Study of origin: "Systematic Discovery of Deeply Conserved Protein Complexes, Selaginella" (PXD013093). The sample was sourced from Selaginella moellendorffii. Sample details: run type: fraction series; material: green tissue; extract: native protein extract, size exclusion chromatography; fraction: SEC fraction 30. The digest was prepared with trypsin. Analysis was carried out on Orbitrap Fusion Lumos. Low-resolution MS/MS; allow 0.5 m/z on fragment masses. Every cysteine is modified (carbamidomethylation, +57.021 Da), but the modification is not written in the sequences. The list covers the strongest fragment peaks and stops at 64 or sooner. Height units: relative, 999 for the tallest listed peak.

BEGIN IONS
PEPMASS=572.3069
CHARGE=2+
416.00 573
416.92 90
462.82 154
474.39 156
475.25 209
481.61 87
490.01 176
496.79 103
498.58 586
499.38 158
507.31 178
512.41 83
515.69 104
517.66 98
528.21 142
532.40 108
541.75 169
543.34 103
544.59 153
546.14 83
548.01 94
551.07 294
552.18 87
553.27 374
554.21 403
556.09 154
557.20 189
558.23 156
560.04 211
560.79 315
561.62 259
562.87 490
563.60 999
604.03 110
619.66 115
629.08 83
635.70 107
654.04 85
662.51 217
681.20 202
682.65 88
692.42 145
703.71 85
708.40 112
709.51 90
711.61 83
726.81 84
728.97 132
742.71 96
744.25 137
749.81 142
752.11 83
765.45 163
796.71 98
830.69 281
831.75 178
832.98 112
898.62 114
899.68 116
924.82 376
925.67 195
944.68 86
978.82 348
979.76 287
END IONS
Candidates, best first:
1. SLFSQVSTKF (95%)
Theoretical neutral mass: 1142.5972 Da
Explained intensity: 14%
Bonds covered: 3 of 9
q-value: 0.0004
Measured neutral mass: 1142.599 Da
Stretches of unproven order: S1-F3, S4-V6, S7-K9
Peak assignments: y7 (796.71), b6 (662.51), b9 (978.82), p-H2O++ (563.60)